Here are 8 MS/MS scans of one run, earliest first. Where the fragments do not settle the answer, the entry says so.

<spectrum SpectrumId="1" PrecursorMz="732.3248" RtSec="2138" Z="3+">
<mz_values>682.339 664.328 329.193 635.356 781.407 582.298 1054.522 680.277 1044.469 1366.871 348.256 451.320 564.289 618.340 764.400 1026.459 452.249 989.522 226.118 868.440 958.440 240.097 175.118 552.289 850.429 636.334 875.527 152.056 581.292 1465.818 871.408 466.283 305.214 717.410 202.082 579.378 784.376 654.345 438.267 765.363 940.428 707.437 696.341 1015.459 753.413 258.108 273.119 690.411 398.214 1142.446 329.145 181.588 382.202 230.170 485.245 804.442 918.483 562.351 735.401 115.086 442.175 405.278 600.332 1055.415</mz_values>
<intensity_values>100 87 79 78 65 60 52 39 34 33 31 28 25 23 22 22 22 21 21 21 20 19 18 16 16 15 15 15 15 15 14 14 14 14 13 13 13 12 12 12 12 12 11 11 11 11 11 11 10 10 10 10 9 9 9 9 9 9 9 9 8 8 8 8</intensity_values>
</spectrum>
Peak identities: 175.12 = y1 +R, 329.19 = y3 +PG, 680.28 = y6 +PSS[Phospho], 1055.42 = y10, 1142.45 = y11 +S, 452.25 = b1 +[TMTpro]-M[Oxidation], 581.29 = b2 +E, 682.34 = b3 +T, 781.41 = b4 +V, 868.44 = b5 +S, 398.21 = y4-H3PO4, 485.25 = y5-H3PO4, 582.30 = y6-H3PO4, 696.34 = y7-H3PO4, 1044.47 = y11-H3PO4, 618.34 = b3-CH4SO, 664.33 = b3-H2O, 717.41 = b4-CH4SO, 804.44 = b5-CH4SO, 850.43 = b5-H2O, 918.48 = b6-CH4SO, 989.52 = b7-CH4SO, 654.35 = a3, 753.41 = a4, 202.08 = int. SN, 273.12 = int. SNA, 305.21 = whole tag
First choice: [TMTpro]-M[Oxidation]ETVSNASSSSNPSS[Phospho]PGR
Conf.: firm
Molecular formula: C77[13C]7H141N24[15N]2O38PS; Monoisotopic mass: 2193.9534 Da

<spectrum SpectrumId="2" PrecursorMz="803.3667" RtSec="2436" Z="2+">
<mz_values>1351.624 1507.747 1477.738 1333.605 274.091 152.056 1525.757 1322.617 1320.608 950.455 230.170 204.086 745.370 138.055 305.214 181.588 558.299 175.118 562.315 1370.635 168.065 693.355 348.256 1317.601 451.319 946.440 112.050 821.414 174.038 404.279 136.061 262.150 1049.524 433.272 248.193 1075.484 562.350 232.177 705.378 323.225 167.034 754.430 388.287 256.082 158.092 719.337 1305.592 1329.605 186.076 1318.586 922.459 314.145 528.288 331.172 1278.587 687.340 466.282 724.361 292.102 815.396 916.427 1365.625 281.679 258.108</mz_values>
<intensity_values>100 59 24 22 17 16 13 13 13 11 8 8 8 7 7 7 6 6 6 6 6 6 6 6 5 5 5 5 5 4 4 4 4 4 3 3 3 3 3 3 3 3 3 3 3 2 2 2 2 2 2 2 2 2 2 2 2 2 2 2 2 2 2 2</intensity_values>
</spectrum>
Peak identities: 175.12 = y1 +R, 262.15 = y2 +S, 433.27 = b1 +[TMTpro]-Q, 562.32 = b2 +E, 693.36 = b3 +M, 821.41 = b4 +Q, 950.46 = b5 +E, 1049.52 = b6 +V, 158.09 = y1-NH3, 331.17 = y3-H3PO4, 558.30 = y5-H3PO4, 687.34 = y6-H3PO4, 815.40 = y7-H3PO4, 946.44 = y8-H3PO4, 1075.48 = y9-H3PO4, 922.46 = a5, 305.21 = whole tag
First choice: [TMTpro]-QEMQEVQS[Phospho]SR
Conf.: good
Molecular formula: C55[13C]7H106N17[15N]2O26PS; Monoisotopic mass: 1604.7190 Da

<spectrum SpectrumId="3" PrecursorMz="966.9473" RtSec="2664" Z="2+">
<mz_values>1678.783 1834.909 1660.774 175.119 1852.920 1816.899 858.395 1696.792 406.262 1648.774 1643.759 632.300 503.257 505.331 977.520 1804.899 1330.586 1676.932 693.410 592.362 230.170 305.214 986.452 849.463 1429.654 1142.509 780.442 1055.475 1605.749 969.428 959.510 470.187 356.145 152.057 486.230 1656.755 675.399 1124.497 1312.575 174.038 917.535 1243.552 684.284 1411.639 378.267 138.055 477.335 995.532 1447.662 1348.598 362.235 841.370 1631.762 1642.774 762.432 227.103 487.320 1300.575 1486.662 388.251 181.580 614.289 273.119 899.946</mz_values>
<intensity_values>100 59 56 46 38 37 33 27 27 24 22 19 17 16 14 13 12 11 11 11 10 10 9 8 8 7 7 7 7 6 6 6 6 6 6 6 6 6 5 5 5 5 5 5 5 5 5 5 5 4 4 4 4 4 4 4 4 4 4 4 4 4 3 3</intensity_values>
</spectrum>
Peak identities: 175.12 = y1 +R, 503.26 = y4 +NVD, 632.30 = y5 +E, 858.40 = y7 +PE, 986.45 = y8 +Q, 406.26 = b1 +[TMTpro]-T, 505.33 = b2 +V, 592.36 = b3 +S, 693.41 = b4 +T, 780.44 = b5 +S, 1643.76 = b12, 273.12 = y2-NH3, 486.23 = y4-NH3, 614.29 = y5-H2O, 841.37 = y7-NH3, 969.43 = y8-NH3, 1055.48 = y9-H3PO4, 1142.51 = y10-H3PO4, 1243.55 = y11-H3PO4, 1330.59 = y12-H3PO4, 1429.65 = y13-H3PO4, 487.32 = b2-H2O, 675.40 = b4-H2O, 762.43 = b5-H2O, 849.46 = b6-H3PO4, 977.52 = b7-H3PO4, 378.27 = a1, 477.34 = a2, 227.10 = int. PE, 356.15 = int. PEE, 470.19 = int. PEEN, 684.28 = int. PEENVD, 305.21 = whole tag
First choice: [TMTpro]-TVSTSS[Phospho]QPEENVDR
Conf.: firm
Molecular formula: C69[13C]7H127N20[15N]2O34P; Monoisotopic mass: 1931.8798 Da

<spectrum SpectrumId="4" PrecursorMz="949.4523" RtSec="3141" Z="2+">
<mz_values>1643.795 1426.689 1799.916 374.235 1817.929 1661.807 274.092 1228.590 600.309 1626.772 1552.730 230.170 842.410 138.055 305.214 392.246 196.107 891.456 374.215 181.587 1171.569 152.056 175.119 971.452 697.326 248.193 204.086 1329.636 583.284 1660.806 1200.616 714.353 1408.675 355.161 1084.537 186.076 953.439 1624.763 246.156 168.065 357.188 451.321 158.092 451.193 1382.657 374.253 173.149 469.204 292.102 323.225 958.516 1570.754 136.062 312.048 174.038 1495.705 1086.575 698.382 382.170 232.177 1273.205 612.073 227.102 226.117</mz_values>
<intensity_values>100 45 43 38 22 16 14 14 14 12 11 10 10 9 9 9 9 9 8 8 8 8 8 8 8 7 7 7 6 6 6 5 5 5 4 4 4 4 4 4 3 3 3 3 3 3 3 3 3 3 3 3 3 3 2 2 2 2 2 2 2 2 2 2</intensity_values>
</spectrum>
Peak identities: 175.12 = y1 +R, 246.16 = y2 +A, 374.22 = y3 +Q, 600.31 = y5 +PE, 714.35 = y6 +N, 842.41 = y7 +Q, 971.45 = y8 +E, 1084.54 = y9 +L, 1171.57 = y10 +S, 1228.59 = y11 +G, 1329.64 = y12 +T, 1426.69 = y13 +P, 158.09 = y1-NH3, 357.19 = y3-NH3, 583.28 = y5-NH3, 697.33 = y6-NH3, 953.44 = y8-H2O, 1408.68 = y13-H2O, 958.52 = b7-H3PO4, 1086.58 = b8-H3PO4, 1200.62 = b9-H3PO4, 355.16 = int. PEQ, 469.20 = int. EQNP, 305.21 = whole tag
First choice: [TMTpro]-S[Phospho]PTGSLEQNPEQAR
Conf.: firm
Molecular formula: C69[13C]7H126N21[15N]2O31P; Monoisotopic mass: 1896.8903 Da

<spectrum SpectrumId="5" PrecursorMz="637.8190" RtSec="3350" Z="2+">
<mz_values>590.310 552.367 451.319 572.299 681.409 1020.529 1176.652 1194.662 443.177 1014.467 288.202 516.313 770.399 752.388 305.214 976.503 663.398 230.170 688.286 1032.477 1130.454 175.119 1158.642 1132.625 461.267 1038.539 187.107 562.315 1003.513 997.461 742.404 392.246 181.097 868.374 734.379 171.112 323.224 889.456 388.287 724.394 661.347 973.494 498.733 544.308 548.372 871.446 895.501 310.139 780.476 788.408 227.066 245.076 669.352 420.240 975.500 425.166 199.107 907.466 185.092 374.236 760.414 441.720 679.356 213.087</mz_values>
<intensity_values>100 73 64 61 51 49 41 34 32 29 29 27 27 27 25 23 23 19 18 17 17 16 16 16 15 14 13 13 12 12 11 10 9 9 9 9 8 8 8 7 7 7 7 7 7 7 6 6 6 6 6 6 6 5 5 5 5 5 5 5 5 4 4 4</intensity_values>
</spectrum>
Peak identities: 175.12 = y1 +R, 288.20 = y2 +I, 516.31 = y4 +VE, 661.35 = b4-H3PO4, 760.41 = b5-H3PO4, 889.46 = b6-H3PO4, 305.21 = whole tag
First choice: [TMTpro]-T[Phospho]SADVEIR
Conf.: tentative
Competing matches: [TMTpro]-TS[Phospho]ADVEIR (speculative)

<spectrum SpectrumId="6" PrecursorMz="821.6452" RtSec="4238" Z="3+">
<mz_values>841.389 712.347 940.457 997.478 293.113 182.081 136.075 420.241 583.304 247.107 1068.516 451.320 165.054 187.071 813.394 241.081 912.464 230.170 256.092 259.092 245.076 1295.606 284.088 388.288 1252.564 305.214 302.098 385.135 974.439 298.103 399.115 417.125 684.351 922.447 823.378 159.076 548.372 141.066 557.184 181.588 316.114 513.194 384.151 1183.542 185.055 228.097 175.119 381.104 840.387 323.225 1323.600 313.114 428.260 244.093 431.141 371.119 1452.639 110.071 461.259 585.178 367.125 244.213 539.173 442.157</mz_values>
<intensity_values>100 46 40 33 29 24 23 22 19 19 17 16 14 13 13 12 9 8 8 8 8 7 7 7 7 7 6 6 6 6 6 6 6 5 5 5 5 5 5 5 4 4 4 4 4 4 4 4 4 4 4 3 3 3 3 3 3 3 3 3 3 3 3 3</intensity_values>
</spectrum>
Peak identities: 182.08 = y1 +Y, 420.24 = b1 +[TMTpro]-D, 583.30 = b2 +Y, 712.35 = b3 +E, 841.39 = b4 +E, 940.46 = b5 +V, 997.48 = b6 +G, 1068.52 = b7 +A, 1183.54 = b8 +D, 293.11 = y2-H2O, 823.38 = b4-H2O, 922.45 = b5-H2O, 1252.56 = b9-H3PO4, 1323.60 = b10-H3PO4, 1452.64 = b11-H3PO4, 684.35 = a3, 813.39 = a4, 912.46 = a5, 159.08 = int. AD-CO, 187.07 = int. AD, 241.08 = int. EE-H2O, 244.09 = int. GAD, 245.08 = int. DE, 259.09 = int. EE, 284.09 = int. EGD-H2O, 298.10 = int. EGE-H2O, 302.10 = int. EGD, 316.11 = int. EGE, 417.13 = int. EGDD, 431.14 = int. DEGE, 136.08 = immonium Y, 305.21 = whole tag
First choice: [TMTpro]-DYEEVGADS[Phospho]AEGDDEGEEY
Conf.: firm
Molecular formula: C92[13C]7H141N20[15N]2O49P; Monoisotopic mass: 2461.9131 Da

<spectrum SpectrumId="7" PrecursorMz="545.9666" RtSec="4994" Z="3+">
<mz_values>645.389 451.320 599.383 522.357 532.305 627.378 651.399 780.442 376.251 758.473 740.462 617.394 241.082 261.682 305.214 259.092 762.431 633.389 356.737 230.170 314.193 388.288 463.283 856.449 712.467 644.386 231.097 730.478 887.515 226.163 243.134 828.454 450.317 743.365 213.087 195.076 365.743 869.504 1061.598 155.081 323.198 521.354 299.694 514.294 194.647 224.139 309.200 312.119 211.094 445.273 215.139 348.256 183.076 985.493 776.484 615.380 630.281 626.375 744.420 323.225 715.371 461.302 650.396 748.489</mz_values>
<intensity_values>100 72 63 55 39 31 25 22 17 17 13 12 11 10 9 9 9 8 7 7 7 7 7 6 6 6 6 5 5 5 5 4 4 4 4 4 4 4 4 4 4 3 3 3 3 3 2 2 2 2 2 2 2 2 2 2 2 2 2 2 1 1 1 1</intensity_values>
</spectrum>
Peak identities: 451.32 = y1 +K[TMTpro], 226.16 = y1++, 522.36 = y2 +A, 261.68 = y2++, 651.40 = y3 +E, 780.44 = y4 +E, 376.25 = b1 +[TMTpro]-A, 463.28 = b2 +S, 630.28 = b3 +S[Phospho], 743.37 = b4 +L, 856.45 = b5 +I, 985.49 = b6 +E, 633.39 = y3-H2O, 762.43 = y4-H2O, 445.27 = b2-H2O, 532.31 = b3-H3PO4, 645.39 = b4-H3PO4, 758.47 = b5-H3PO4, 887.52 = b6-H3PO4, 348.26 = a1, 715.37 = a4, 828.45 = a5, 215.14 = int. IE-CO, 231.10 = int. EE-CO, 241.08 = int. EE-H2O, 243.13 = int. IE, 259.09 = int. EE, 305.21 = whole tag
First choice: [TMTpro]-ASS[Phospho]LIEEAK[TMTpro]
Conf.: firm
Molecular formula: C56[13C]14H121N12[15N]4O25P; Monoisotopic mass: 1634.8777 Da

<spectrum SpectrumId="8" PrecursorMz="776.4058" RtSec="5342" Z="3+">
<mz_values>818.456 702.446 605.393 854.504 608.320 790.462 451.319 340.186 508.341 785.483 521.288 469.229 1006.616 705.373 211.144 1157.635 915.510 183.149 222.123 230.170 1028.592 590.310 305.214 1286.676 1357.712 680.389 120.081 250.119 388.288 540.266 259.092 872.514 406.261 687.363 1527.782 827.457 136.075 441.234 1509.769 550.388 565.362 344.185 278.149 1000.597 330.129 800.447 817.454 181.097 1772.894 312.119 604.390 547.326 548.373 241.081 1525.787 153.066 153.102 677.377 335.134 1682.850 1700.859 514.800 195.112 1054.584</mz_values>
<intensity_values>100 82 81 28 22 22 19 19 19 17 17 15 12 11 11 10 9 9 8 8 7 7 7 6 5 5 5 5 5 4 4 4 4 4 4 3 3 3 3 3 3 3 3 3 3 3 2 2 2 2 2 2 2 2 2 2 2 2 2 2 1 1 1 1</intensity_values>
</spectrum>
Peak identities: 451.32 = y1 +K[TMTpro], 508.34 = y2 +G, 605.39 = y3 +P, 702.45 = y4 +P, 406.26 = b1 +[TMTpro]-T, 521.29 = b2 +D, 608.32 = b3 +S, 705.37 = b4 +P, 818.46 = b5 +L, 915.51 = b6 +P, 1028.59 = b7 +L, 1157.64 = b8 +E, 1286.68 = b9 +E, 1357.71 = b10 +A, 785.48 = y5-H3PO4, 872.51 = y6-H3PO4, 590.31 = b3-H2O, 687.36 = b4-H2O, 800.45 = b5-H2O, 1527.78 = b12-H3PO4, 677.38 = a4, 790.46 = a5, 1000.60 = a7, 183.15 = int. PL-CO, 195.11 = int. PP, 211.14 = int. PL, 241.08 = int. EE-H2O, 259.09 = int. EE, 312.12 = int. EEA-H2O, 330.13 = int. EEA, 340.19 = int. PLE, 469.23 = int. PLEE, 540.27 = int. PLEEA, 305.21 = whole tag
First choice: [TMTpro]-TDSPLPLEEAST[Phospho]PPGK[TMTpro]
Conf.: good
Competing matches: [TMTpro]-TDSPLPLEEAS[Phospho]TPPGK[TMTpro] (speculative)
Molecular formula: C87[13C]14H166N19[15N]4O36P; Monoisotopic mass: 2326.1955 Da

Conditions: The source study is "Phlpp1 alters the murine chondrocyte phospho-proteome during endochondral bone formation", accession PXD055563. Derived from Mus musculus. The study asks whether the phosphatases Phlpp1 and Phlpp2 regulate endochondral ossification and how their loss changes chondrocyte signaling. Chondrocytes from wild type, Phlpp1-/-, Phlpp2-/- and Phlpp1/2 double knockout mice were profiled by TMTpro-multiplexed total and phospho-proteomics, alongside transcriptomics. The protein sample was treated with trypsin for digestion. Instrument | Orbitrap Fusion Lumos.